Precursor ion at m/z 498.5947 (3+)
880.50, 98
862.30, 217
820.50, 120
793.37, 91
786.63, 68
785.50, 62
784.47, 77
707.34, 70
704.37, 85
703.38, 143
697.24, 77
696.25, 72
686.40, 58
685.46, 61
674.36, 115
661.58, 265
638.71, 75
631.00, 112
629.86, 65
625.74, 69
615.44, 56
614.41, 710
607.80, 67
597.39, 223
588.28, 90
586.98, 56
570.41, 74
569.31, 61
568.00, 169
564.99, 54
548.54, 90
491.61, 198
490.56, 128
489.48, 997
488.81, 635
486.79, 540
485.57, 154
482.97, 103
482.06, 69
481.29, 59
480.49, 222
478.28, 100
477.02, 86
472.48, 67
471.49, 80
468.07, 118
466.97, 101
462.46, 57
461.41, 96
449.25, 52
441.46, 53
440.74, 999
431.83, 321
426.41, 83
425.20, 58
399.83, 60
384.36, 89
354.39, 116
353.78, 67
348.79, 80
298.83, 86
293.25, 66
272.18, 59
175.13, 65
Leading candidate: KAAITEPSVM(ox)MTAK
Confidence: 70%
Alternatives: KAAITEPSVMM(ox)TAK (30%)
Marked peaks, taking the likeliest candidate:
348.79	y6(2+)
384.36	b4
399.83	b8(2+)
431.83	y8-18(2+)
440.74	y8(2+)
449.25	b9(2+)
485.57	b5
588.28	b11(2+)
597.39	y5
614.41	b6
615.44	b6+i
674.36	b13(2+) or y13-18(2+)
880.50	y8

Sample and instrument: The study's record names Bathymodiolus thermophilus and Bathymodiolus azoricus. Sample conditions: material: gill tissue. The digest was prepared with trypsin. Fragment m/z values are accurate only to about 0.5.